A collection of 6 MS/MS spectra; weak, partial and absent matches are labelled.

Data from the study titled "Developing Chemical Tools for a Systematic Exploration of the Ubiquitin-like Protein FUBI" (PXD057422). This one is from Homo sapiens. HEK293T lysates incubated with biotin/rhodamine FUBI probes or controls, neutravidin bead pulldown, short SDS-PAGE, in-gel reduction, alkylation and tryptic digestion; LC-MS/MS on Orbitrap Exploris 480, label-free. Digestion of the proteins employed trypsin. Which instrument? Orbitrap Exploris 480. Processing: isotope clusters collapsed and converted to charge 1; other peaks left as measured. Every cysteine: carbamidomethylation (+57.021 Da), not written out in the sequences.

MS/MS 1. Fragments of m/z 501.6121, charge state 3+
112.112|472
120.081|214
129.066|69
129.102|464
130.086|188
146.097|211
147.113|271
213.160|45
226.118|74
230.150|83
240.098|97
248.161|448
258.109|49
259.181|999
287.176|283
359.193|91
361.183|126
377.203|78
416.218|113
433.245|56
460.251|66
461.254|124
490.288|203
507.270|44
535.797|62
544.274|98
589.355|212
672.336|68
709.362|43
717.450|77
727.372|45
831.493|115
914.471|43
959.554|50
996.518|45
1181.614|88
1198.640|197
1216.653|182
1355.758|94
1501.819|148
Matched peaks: [(147.11, "y1 +K"), (248.16, "y2 +T"), (377.20, "y3 +E"), (490.29, "y4 +L"), (589.36, "y5 +V"), (717.45, "y6 +K"), (831.49, "y7 +N"), (959.55, "y8 +Q"), (1216.65, "y10 +EQ"), (287.18, "b2 +[Delta:H(2)C(2)]-FL"), (416.22, "b3 +E"), (544.27, "b4 +Q"), (672.34, "b5 +Q"), (914.47, "b7 +NK"), (507.27, "b8²⁺ +V"), (129.10, "y1-H2O"), (130.09, "y1-NH3"), (230.15, "y2-H2O"), (359.19, "y3-H2O"), (535.80, "y9-NH3²⁺"), (1198.64, "y10-H2O"), (996.52, "b8-NH3"), (146.10, "a1"), (259.18, "a2"), (213.16, "int. VL"), (240.10, "int. EQ-H2O"), (258.11, "int. EQ"), (120.08, "Imm-F")]
Suggested sequence: [Delta:H(2)C(2)]-FLEQQNKVLETK, probability 80%

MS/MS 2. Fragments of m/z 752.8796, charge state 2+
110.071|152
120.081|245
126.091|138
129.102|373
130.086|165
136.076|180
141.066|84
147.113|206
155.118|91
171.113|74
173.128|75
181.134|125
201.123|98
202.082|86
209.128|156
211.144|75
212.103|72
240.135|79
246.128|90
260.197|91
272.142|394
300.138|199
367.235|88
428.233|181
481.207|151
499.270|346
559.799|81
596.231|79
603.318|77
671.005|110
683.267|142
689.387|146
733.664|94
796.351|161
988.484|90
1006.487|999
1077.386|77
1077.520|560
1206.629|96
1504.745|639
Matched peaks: [(147.11, "y1 +K"), (481.21, "y4 +SSC"), (596.23, "y5 +D"), (683.27, "y6 +S"), (796.35, "y7 +L"), (1006.49, "y9 +PI"), (1077.52, "y10 +A"), (603.32, "y11²⁺ +K"), (300.14, "b2 +[Delta:H(2)C(2)]-CL"), (428.23, "b3 +K"), (499.27, "b4 +A"), (129.10, "y1-H2O"), (130.09, "y1-NH3"), (988.48, "y9-H2O"), (272.14, "a2"), (1504.75, "prec"), (173.13, "int. LS-CO"), (201.12, "int. LS"), (211.14, "int. PI")]
Suggested sequence: [Delta:H(2)C(2)]-CLKAPILSDSSCK, probability 90%
Calculated mass: 1503.7425 Da; Precursor error: +1.4 ppm

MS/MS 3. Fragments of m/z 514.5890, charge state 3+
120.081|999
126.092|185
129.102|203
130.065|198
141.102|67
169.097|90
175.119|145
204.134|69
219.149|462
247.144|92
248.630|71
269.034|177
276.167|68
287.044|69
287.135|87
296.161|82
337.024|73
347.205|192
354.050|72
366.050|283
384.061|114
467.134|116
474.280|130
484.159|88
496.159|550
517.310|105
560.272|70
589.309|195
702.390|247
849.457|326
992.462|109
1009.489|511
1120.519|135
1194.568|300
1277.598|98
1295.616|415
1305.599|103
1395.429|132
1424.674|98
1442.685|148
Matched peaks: [(204.13, "y2 +GK"), (474.28, "y4 +RN"), (589.31, "y5 +D"), (702.39, "y6 +I"), (849.46, "y7 +F"), (1009.49, "y8 +C"), (1194.57, "y10 +GQ"), (1295.62, "y11 +T"), (1442.69, "y12 +F"), (247.14, "b2 +VF"), (129.10, "y1-H2O"), (992.46, "y8-NH3"), (1120.52, "y9-NH3"), (560.27, "y9-H2O²⁺"), (1277.60, "y11-H2O"), (1424.67, "y12-H2O"), (219.15, "a2"), (287.14, "int. TGQ"), (120.08, "Imm-F")]
Suggested sequence: VFTGQCFIDRNGK, probability 99%
Elemental formula: C67H104N20O20S; Calculated mass: 1540.7456 Da; Precursor error: -0.3 ppm; Specificity: one end was not made by the enzyme

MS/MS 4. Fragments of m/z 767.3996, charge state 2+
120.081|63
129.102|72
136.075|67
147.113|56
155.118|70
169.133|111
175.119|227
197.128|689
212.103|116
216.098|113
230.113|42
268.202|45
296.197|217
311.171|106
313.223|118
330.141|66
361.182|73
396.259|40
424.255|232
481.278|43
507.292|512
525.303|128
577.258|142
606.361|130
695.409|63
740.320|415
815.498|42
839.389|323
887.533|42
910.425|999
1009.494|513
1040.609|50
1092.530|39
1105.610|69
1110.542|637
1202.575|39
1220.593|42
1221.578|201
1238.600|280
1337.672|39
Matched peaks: [(175.12, "y1 +R"), (361.18, "y3 +AD"), (577.26, "y5 +SE"), (740.32, "y6 +Y"), (839.39, "y7 +V"), (910.43, "y8 +A"), (1009.49, "y9 +V"), (1110.54, "y10 +T"), (1238.60, "y11 +Q"), (1337.67, "y12 +V"), (197.13, "b2 +[Delta:H(2)C(2)]-LG"), (296.20, "b3 +V"), (424.26, "b4 +Q"), (525.30, "b5 +T"), (695.41, "b7 +VA"), (1092.53, "y10-H2O"), (1220.59, "y11-H2O"), (1221.58, "y11-NH3"), (507.29, "b5-H2O"), (606.36, "b6-H2O"), (169.13, "a2"), (268.20, "a3"), (396.26, "a4"), (212.10, "int. QT-H2O"), (230.11, "int. QT"), (136.08, "Imm-Y")]
Suggested sequence: [Delta:H(2)C(2)]-LGVQTVAVYSEADR, probability 90%
Calculated mass: 1532.7835 Da; Precursor error: +0.8 ppm

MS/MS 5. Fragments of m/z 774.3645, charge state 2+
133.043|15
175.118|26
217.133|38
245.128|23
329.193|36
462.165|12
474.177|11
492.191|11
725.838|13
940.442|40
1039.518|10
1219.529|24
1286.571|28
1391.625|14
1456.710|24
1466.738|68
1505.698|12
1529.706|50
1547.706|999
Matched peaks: [(175.12, "y1 +R"), (329.19, "y3 +PG"), (725.84, "y13²⁺"), (245.13, "b2 +[Delta:H(2)C(2)]-AF"), (492.19, "b4 +SC"), (1219.53, "b11"), (940.44, "y9-NH3"), (1039.52, "y10-NH3"), (1286.57, "y12-NH3"), (474.18, "b4-H2O"), (217.13, "a2"), (133.04, "Imm-C(cam)")]
Suggested sequence: [Delta:H(2)C(2)]-AFSCVSACGPRPGR, probability 40%

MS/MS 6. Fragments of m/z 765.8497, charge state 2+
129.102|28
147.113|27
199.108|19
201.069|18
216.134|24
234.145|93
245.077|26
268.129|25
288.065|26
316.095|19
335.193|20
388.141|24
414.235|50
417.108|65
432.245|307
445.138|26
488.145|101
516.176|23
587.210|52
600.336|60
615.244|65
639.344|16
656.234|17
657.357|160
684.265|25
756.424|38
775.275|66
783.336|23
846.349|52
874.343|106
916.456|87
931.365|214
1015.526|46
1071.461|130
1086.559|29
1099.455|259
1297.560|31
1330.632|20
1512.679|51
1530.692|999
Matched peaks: [(147.11, "y1 +K"), (234.15, "y2 +S"), (335.19, "y3 +T"), (432.25, "y4 +P"), (600.34, "y6 +PA"), (657.36, "y7 +G"), (756.42, "y8 +V"), (916.46, "y9 +C"), (1015.53, "y10 +V"), (1086.56, "y11 +A"), (316.10, "b3 +M[Oxidation]AD[Dehydrated]"), (445.14, "b4 +E"), (516.18, "b5 +A"), (615.24, "b6 +V"), (775.28, "b7 +C"), (874.34, "b8 +V"), (931.37, "b9 +G"), (1099.46, "b11 +PA"), (1297.56, "b13 +PT"), (129.10, "y1-H2O"), (216.13, "y2-H2O"), (414.24, "y4-H2O"), (639.34, "y7-H2O"), (201.07, "b2-H2O"), (846.35, "a8"), (1071.46, "a11"), (1530.69, "prec"), (199.11, "int. PT")]
Suggested sequence: M[Oxidation]AD[Dehydrated]EAVCVGPAPTSK, probability 25%